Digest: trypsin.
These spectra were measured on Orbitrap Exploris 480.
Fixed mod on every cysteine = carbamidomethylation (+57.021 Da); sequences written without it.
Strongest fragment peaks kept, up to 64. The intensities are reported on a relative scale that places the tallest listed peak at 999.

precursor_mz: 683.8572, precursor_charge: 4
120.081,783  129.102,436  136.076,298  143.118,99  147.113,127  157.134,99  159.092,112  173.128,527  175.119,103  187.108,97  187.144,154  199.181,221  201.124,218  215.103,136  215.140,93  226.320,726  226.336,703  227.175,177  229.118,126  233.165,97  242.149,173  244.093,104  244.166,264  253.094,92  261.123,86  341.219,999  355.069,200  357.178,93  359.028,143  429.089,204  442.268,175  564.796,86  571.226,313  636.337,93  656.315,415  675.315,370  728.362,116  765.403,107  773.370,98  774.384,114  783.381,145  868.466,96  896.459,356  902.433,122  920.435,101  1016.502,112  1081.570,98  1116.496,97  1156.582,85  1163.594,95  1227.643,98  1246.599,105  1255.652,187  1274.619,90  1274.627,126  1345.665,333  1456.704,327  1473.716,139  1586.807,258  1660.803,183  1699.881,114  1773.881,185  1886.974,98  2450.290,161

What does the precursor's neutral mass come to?
Applying (m/z − 1.00728) × 4 yields 2731.400 Da.

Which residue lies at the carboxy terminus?
The residue is lysine (K).

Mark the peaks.
120.081 -> imm. F, 129.102 -> y1-H2O+, 147.113 -> y1+, 159.092 -> imm. W, 187.108 -> a2+, 215.103 -> b2+, 244.166 -> y2+, 341.219 -> y3+, 442.268 -> y4+, 728.362 -> y13-H2O++, 765.403 -> y6+, 773.370 -> b7+, 902.433 -> b8-H2O+, 920.435 -> b8+, 1016.502 -> b9-NH3+, 1274.627 -> y11+, 1345.665 -> y12+, 1456.704 -> y13-NH3+, 1473.716 -> y13+, 1586.807 -> y14+, 1699.881 -> y15+

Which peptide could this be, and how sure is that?
VDNTTIEFLLLQASDGIHHWTPPK 99%

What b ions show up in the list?
b2, b7 and b8.

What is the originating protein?
Bis(5'-nucleosyl)-tetraphosphatase [asymmetrical] (Nudt2, Q6PEC0), residues 19 to 42.

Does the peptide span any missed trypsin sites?
None.